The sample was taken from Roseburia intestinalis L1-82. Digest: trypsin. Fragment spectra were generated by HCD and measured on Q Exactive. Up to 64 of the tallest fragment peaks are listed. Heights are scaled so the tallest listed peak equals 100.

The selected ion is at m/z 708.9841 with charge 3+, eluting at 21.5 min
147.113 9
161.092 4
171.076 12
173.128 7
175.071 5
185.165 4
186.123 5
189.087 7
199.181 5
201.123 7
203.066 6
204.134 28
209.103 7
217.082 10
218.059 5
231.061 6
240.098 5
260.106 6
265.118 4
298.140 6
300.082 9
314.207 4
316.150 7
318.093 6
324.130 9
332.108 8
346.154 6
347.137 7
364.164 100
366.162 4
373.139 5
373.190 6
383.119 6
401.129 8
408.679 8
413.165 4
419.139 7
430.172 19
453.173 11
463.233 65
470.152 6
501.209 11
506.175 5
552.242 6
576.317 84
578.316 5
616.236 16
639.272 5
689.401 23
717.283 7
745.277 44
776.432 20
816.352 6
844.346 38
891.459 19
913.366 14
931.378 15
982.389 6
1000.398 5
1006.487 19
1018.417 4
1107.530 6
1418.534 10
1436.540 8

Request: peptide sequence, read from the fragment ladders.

The neutral mass calculated from the precursor m/z 708.9841 and charge 3+ is 2123.930 Da.

y series, C-terminal residue first, counted from water plus a proton (19.018):
y1 147.113: +128.095 = K
y2 204.134: +57.021 = G
y3 364.164: +160.030 = C(+57.02)
y4 463.233: +99.069 = V
y5 576.317: +113.084 = L/I
y6 689.401: +113.084 = L/I
y7 776.432: +87.031 = S
y8 891.459: +115.027 = D
y9 1006.487: +115.028 = D
y10 1107.530: +101.043 = T
From the final y ion to the whole peptide (MH+): 1017.41 = a gap (residues unknown)

The b series is read from the N-terminus and starts from a proton (1.007):
b? 430.172: +429.165 = a gap (residues unknown)
b? 501.209: +71.037 = A
b? 616.236: +115.027 = D
b? 745.277: +129.041 = E
b? 844.346: +99.069 = V
b? 931.378: +87.032 = S
b? 1018.417: +87.039 = S
b? 1436.540: +418.123 = a gap (residues unknown)

Reading, N- to C-terminus: [429.165 Da]ADEVSSTDDSLLVC[+57.0215]GK (unresolved stretches are given as masses). L is written for L/I.

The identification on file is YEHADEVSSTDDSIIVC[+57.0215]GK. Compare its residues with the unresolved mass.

429.165: YEH, 429.165 by calculation
Calculated mass 2123.932 Da; observed 2123.930 Da.

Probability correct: 0.99
Assigned peaks: y1 (147.113); y2 (204.134); y3 (364.164); y4 (463.233); y5 (576.317); y6 (689.401); y7 (776.432); y8 (891.459); y9 (1006.487); y10 (1107.530); b3 (430.172); b4 (501.209); b5 (616.236); b6 (745.277); b6++ (373.139); b7 (844.346); b8 (931.378); b9 (1018.417); b13 (1436.540); y2-H2O (186.123); y3-H2O (346.154); y3-NH3 (347.137); b8-H2O (913.366); b9-H2O (1000.398); b13-H2O (1418.534); a2 (265.118); a6 (717.283); a7 (816.352); int ST-CO (161.092); int ST-H2O (171.076); int SI-CO (173.128); int SS (175.071); int ST (189.087); int SI (201.123); int DS (203.066); int HA (209.103); int TD (217.082); int C[+57.0215]G (218.059); int DD (231.061); int VC[+57.0215] (260.106); int EVS-H2O (298.140); int DDS-H2O (300.082); int SII (314.207); int EVS (316.150); int DDS (318.093); int HAD (324.130); int TDD (332.108); int IVC[+57.0215] (373.190); int STDD (419.139); int EHAD (453.173)